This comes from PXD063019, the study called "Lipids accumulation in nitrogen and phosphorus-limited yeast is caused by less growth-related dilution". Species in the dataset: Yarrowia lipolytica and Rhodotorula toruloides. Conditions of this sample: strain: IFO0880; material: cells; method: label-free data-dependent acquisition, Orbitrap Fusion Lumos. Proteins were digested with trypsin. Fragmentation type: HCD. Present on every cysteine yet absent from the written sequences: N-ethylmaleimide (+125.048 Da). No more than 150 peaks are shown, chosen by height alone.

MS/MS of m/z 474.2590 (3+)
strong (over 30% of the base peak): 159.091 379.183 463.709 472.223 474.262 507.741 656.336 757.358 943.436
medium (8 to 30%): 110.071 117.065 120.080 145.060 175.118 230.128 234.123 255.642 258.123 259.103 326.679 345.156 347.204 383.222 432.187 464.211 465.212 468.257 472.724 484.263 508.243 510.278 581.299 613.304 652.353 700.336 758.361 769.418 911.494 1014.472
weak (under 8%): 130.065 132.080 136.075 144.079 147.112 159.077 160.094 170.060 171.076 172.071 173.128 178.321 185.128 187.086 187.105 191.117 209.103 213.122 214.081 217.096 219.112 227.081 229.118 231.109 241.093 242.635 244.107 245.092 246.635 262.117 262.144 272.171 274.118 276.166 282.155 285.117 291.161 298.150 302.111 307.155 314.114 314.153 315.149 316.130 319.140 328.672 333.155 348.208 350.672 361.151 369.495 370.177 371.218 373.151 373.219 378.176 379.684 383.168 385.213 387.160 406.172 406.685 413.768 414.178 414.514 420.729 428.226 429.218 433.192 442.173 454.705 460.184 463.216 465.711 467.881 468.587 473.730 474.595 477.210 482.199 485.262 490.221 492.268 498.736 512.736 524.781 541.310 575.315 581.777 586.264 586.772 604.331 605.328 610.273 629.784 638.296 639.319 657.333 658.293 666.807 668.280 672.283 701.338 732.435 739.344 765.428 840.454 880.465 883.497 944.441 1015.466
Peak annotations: precursor+++ (474.262), b(6)+ (656.336), y(4)+ (510.278), y(6)+ (652.353), b(7)+ (769.418), precursor-H2O+++ (468.257), y(1)+ (175.118), immonium H (110.071), b(9)+ (911.494), y(4)++ (255.642), y(7)++ (383.222), y(6)++ (326.679), b(8)+ (840.454), y(3)+ (373.219), y(5)++ (291.161), b(4)+ (428.226), precursor+++ isotope (474.595), y(2)+ (272.171), b(5)+ (541.310), b(7)++ (385.213), a(9)+ (883.497), b(6)++ (328.672), b(10)++ (524.781), y(4)-H2O++ (246.635), y(4)-H2O+ (492.268), y(8)+ (880.465), y(5)-H2O++ (282.155), b(8)++ (420.729), y(7)+ (765.428)
Best hit: RDGVLDIAAHTPR (almost certain, 99%)
Chemical formula: C60H101N21O19
Mass error: -2.2 ppm
Explained intensity: 26%
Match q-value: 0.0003
Precursor neutral mass: 1419.755 Da